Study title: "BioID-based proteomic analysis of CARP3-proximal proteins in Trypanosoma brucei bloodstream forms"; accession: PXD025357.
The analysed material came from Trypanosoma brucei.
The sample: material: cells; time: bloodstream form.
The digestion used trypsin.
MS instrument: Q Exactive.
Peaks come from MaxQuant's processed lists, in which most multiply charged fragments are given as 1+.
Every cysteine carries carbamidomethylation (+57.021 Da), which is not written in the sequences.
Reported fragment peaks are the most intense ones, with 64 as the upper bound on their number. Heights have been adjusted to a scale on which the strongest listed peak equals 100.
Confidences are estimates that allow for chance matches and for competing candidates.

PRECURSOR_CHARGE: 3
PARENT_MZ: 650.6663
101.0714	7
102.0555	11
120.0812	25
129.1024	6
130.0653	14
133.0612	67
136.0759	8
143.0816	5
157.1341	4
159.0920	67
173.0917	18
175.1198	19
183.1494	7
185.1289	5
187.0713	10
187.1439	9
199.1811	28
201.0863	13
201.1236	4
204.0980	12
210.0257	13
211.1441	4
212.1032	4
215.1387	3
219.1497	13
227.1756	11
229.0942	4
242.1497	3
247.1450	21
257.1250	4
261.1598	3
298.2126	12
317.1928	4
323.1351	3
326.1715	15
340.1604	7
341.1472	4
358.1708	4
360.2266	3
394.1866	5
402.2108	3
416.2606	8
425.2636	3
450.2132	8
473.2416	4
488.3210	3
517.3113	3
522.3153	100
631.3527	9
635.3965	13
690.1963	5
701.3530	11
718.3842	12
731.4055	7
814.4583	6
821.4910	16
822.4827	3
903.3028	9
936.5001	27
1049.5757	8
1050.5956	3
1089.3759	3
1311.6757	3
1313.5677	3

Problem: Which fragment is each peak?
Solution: y1 +R 175.1198, y3 +HL 425.2636, y4 +P 522.3153, y5 +L 635.3965, y6 +W 821.4910, y7 +D 936.5001, y8 +I 1049.5757, y10 +DF 1311.6757, b2 +AE 201.0863, a2 173.0917, int. PL-CO 183.1494, int. PL 211.1441, int. NP 212.1032, int. NN 229.0942, int. FI 261.1598, int. PLD 326.1715, int. PLDF 473.2416, int. PLDFID 701.3530, imm. E 102.0555, imm. F 120.0812, imm. W 159.0920

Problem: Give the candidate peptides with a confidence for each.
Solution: AENNPLDFIDWLPHLR
Confidence: 99%